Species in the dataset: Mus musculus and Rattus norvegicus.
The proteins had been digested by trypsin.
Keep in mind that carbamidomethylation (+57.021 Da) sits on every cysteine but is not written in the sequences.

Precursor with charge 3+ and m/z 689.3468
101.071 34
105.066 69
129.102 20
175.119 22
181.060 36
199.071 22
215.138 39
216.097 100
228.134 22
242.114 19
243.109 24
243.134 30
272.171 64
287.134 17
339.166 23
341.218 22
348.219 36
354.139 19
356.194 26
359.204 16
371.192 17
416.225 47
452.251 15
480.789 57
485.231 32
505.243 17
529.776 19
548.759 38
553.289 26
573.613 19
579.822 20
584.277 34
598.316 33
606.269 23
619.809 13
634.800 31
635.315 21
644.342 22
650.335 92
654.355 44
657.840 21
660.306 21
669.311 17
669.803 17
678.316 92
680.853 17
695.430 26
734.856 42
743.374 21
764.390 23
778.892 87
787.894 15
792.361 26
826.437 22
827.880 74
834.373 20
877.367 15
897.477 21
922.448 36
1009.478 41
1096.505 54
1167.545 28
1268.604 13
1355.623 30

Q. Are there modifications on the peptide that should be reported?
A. No.

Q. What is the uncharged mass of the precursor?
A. The m/z less the proton mass (1.00728), all multiplied by 3, is 2065.019 Da.

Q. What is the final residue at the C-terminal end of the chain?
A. Arginine (R)

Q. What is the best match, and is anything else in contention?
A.
  IEQNLISTASSGTNPHGSPR (confidence 0.99)

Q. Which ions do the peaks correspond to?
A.
| m/z | ion |
|---|---|
| 175.119 | y1 |
| 272.171 | y2 |
| 359.204 | y3 |
| 416.225 | y4 |
| 553.289 | y5 |
| 650.335 | y6 |
| 922.448 | y9 |
| 1009.478 | y10 |
| 505.243 | y10^2 |
| 1096.505 | y11 |
| 548.759 | y11^2 |
| 1167.545 | y12 |
| 584.277 | y12^2 |
| 1268.604 | y13 |
| 634.800 | y13^2 |
| 1355.623 | y14 |
| 678.316 | y14^2 |
| 734.856 | y15^2 |
| 243.134 | b2 |
| 371.192 | b3 |
| 485.231 | b4 |
| 598.316 | b5 |
| 669.311 | y14-18^2 |
| 669.803 | y14-17^2 |
| 215.138 | a2 |
| 216.097 | TN internal |
| 228.134 | NL internal |
| 242.114 | GSP internal |
| 243.109 | QN internal |
| 341.218 | NLI internal |
| 356.194 | QNL internal |
| 101.071 | imm. Q |

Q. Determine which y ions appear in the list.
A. y1, y2, y3, y4, y5, y6, y9, y10, y11, y12, y13, y14 and y15.

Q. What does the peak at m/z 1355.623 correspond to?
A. m/z 1355.623 represents y14, namely the last 14 residues (STASSGTNPHGSPR), charge 1+.

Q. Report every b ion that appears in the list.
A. b2, b3, b4 and b5.